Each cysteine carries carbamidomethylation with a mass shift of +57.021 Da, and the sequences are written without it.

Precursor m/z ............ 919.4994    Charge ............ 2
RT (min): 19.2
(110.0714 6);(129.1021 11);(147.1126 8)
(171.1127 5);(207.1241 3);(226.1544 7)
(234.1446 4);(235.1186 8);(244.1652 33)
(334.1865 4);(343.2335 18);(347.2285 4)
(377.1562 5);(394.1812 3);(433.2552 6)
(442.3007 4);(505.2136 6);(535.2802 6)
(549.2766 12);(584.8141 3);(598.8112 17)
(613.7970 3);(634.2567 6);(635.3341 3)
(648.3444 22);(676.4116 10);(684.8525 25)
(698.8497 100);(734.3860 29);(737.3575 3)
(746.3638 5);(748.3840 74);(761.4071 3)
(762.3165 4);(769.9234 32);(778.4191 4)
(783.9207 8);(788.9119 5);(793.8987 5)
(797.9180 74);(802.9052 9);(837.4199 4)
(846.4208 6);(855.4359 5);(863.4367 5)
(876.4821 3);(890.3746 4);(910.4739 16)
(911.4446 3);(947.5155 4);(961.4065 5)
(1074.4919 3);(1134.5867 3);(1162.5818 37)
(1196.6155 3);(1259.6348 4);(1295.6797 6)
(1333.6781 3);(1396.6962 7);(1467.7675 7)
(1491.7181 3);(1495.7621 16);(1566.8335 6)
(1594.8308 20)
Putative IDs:
- VAEPPQRPASEPHVVPK | 99%
Formula: C82H132N24O24; Backbone bonds with an ion: 9 of 16; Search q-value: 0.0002; Protein's organism: Homo sapiens; Neutral mass: 1836.984 Da; Residues the ladder does not order: V1-A2, P4-R7, P8-E11
What each peak is:
* 110.0714 = immonium H
* 129.1021 = y1-H2O
* 147.1126 = y1
* 171.1127 = b2
* 207.1241 = internal-PH-CO
* 226.1544 = y2-H2O
* 235.1186 = internal-PH
* 244.1652 = y2
* 334.1865 = internal-PHV
* 343.2335 = y3
* 433.2552 = internal-PHVV
* 442.3007 = y4
* 676.4116 = y6
* 698.8497 = b13++
* 748.3840 = b14++
* 769.9234 = y14++
* 778.4191 = b7
* 788.9119 = b15-H2O++
* 797.9180 = b15++
* 1134.5867 = a11
* 1162.5818 = b11
* 1259.6348 = b12
* 1396.6962 = b13
* 1467.7675 = a14
* 1495.7621 = b14
* 1566.8335 = a15
* 1594.8308 = b15

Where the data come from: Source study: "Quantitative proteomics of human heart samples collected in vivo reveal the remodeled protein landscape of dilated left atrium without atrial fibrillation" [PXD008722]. The sample derives from Homo sapiens. Experimental condition: material: right atrium biopsy; clinical group: mitral valve regurgitation; fraction: 11. Proteins were digested with trypsin. Data were collected with HCD fragmentation on Q Exactive.